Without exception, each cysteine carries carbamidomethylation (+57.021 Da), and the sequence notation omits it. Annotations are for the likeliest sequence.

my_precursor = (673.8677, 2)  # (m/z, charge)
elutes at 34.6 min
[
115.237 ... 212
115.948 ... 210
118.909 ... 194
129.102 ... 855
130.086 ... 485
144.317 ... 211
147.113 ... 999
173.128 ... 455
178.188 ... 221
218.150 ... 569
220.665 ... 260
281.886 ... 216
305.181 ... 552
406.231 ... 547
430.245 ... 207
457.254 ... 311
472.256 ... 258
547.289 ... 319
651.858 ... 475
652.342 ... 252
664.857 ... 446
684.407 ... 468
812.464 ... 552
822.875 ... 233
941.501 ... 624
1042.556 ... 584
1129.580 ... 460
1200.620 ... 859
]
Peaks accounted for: {"129.102": "y1-H2O", "130.086": "y1-NH3", "147.113": "y1", "173.128": "a2", "218.150": "y2", "305.181": "y3", "406.231": "y4", "472.256": "b4", "664.857": "precursor-H2O²⁺", "684.407": "b6", "812.464": "b7", "941.501": "b8", "1042.556": "b9", "1129.580": "b10", "1200.620": "b11"}
Peptide: TVDRIVQETSAK
Confidence: 99%
Next best: none found
PTMs: none
Chemical formula: C56H99N17O21
Calculated mass: 1345.7201 Da
Error: +0.5 ppm
Observed mass: 1345.721 Da

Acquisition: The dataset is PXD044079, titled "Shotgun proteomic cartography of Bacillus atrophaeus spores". The sample was sourced from Bacillus atrophaeus ATCC 9372. Experimental condition: strain: ATCC 9372; material: spores; extract: SDS-PAGE single band, trypsin digest. Peptides were produced with trypsin as the protease. Data acquired on Q Exactive HF.